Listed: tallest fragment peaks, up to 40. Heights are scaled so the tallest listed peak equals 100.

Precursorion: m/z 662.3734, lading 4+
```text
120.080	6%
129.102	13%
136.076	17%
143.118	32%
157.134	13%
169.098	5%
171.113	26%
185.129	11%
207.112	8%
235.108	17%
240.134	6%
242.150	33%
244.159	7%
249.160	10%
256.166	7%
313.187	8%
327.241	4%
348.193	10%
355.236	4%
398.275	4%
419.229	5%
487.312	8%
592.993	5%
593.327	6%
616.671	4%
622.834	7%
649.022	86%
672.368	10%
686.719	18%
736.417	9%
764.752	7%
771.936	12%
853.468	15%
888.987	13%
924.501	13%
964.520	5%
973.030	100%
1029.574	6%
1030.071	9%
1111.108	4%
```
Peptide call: GIALAYLPAAYAKVGTELEIDVRGR [very high, 99%]
Chemical formula: C120H196N32O35 | Monoisotopic mass: 2645.4541 Da | Backbone bonds with an ion: 14 of 24 | Source protein: Aminomethyltransferase (gcvT, B2UNH2) | Organism: Akkermansia muciniphila | Neutral mass: 2645.464 Da | Order not shown by the fragments: G1-I2, G15-D21, V22-R25
Assignments: 136.076 -> immonium Y; 143.118 -> a2; 157.134 -> int IA-CO; 169.098 -> int PA; 171.113 -> b2; 185.129 -> int IA; 207.112 -> int AY-CO; 235.108 -> int AY; 240.134 -> int PAA; 242.150 -> b3; 244.159 -> y4²⁺; 256.166 -> int ALA; 327.241 -> a4; 348.193 -> int LAY; 355.236 -> b4; 419.229 -> int ALAY; 487.312 -> y4; 592.993 -> y16³⁺; 593.327 -> y16³⁺ iso1; 616.671 -> y17³⁺; 622.834 -> y11²⁺; 649.022 -> y18³⁺; 672.368 -> y12²⁺; 686.719 -> y19³⁺; 736.417 -> y13²⁺; 764.752 -> y21³⁺; 771.936 -> y14²⁺; 853.468 -> y15²⁺; 888.987 -> y16²⁺; 924.501 -> y17²⁺; 964.520 -> y18-NH3²⁺; 973.030 -> y18²⁺; 1029.574 -> y19²⁺; 1030.071 -> y19²⁺ iso1; 1111.108 -> y20²⁺

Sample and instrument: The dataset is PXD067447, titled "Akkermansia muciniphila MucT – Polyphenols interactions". Sample species: Akkermansia muciniphila ATCC BAA-835. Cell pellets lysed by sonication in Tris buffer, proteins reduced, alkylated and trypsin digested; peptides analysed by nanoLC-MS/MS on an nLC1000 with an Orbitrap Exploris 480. Conditions of this sample: strain: MucT (ATCC BAA-835); material: cells; medium: basal medium; treatment: vehicle control; time: 21 h. Digest: trypsin. MS/MS on Orbitrap Exploris 480, fragmentation by HCD.